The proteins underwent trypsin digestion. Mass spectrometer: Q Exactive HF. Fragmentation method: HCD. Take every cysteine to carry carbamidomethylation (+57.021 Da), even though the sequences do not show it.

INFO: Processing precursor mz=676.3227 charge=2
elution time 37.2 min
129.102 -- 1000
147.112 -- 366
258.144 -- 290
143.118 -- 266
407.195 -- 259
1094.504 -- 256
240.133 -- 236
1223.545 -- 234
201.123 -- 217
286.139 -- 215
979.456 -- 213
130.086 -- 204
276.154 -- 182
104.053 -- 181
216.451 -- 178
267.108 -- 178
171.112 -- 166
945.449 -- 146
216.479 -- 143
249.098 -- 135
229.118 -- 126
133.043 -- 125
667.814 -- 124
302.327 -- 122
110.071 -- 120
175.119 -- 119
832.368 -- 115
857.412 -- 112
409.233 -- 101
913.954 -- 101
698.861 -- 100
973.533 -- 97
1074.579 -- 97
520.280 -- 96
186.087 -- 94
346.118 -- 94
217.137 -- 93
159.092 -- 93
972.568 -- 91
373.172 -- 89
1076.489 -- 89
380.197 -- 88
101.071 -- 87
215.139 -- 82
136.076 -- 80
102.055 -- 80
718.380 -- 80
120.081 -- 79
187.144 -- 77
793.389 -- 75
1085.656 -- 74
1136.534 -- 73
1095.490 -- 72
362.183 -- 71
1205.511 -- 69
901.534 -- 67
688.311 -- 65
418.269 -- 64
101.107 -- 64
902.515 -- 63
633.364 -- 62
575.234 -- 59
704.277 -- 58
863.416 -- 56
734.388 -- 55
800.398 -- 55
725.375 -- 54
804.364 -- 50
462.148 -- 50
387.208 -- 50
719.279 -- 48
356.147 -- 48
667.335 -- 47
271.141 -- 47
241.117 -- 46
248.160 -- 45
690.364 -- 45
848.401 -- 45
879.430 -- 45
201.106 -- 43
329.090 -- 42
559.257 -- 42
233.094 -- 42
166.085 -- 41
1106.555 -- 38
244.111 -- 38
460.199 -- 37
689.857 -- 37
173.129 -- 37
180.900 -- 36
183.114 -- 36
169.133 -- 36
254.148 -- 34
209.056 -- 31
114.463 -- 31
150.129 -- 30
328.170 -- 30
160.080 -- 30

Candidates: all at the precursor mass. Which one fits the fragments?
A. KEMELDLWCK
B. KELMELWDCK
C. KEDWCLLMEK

C - KEDWCLLMEK.

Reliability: 99%
Labelled peaks: {"y1": 147.112, "y2": 276.154, "y3": 407.195, "y4": 520.280, "y5": 633.364, "y6": 793.389, "y8": 1094.504, "y9": 1223.545, "b2": 258.144, "b3": 373.172, "b4": 559.257, "b5": 719.279, "b6": 832.368, "b7": 945.449, "b8": 1076.489, "y1-H2O": 129.102, "y1-NH3": 130.086, "b2-H2O": 240.133, "b2-NH3": 241.117, "b3-NH3": 356.147, "a1": 101.107, "a6": 804.364, "precursor-NH3++": 667.814, "int(CLL)": 387.208, "int(WCL)": 460.199, "immonium E": 102.055, "immonium M": 104.053, "immonium C(cam)": 133.043, "immonium W": 159.092}